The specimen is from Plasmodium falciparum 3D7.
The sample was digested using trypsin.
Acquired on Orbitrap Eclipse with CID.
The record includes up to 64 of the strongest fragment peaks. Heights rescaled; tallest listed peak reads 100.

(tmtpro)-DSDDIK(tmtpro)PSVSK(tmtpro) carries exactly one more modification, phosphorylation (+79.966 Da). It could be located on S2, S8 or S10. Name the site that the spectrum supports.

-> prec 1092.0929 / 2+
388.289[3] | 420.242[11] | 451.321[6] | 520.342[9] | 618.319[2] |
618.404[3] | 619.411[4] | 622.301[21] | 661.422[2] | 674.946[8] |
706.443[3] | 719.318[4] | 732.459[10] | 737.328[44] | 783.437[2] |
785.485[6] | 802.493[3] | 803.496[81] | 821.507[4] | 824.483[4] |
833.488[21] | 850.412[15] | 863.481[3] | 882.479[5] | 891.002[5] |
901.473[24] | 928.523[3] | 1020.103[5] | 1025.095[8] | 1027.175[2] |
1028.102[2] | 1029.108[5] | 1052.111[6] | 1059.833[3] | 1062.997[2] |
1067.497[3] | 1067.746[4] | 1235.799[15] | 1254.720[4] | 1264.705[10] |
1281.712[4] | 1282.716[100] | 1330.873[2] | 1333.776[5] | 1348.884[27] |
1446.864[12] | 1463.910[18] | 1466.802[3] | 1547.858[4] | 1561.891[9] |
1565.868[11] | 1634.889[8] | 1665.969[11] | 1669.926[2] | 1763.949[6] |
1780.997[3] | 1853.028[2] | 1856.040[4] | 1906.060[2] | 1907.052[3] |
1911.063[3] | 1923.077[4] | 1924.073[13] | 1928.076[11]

The site is S10, and the peptide is written (tmtpro)-DSDDIK(tmtpro)PSVS(ph)K(tmtpro). Evidence: y2 at 618.319, b8 at 1466.802 and b9 at 1565.868. Fits S10. Does not fit S8. S10 fits b4 at 737.328, y5 at 901.473 and b6 at 1282.716; the alternative, S2, fails to.

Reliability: confident, 99%
Peak annotations: 420.242 is b1; 451.321 is y1; 520.342 is y2-H3PO4; 618.319 is y2; 618.404 is y6-H3PO4++; 619.411 is y3-H3PO4; 622.301 is b3; 661.422 is int DIK(tmtpro); 674.946 is y7-H3PO4++; 706.443 is y4-H3PO4; 719.318 is b4-H2O; 732.459 is y8-H3PO4++; 737.328 is b4; 783.437 is b9++; 803.496 is y5-H3PO4; 833.488 is y10-H3PO4++; 850.412 is b5; 882.479 is y10++; 901.473 is y5; 1235.799 is y6-H3PO4; 1254.720 is a6; 1264.705 is b6-H2O; 1282.716 is b6; 1333.776 is y6; 1348.884 is y7-H3PO4; 1446.864 is y7; 1463.910 is y8-H3PO4; 1466.802 is b8; 1547.858 is b9-H2O; 1561.891 is y8; 1565.868 is b9; 1634.889 is b10-H3PO4; 1665.969 is y10-H3PO4; 1763.949 is y10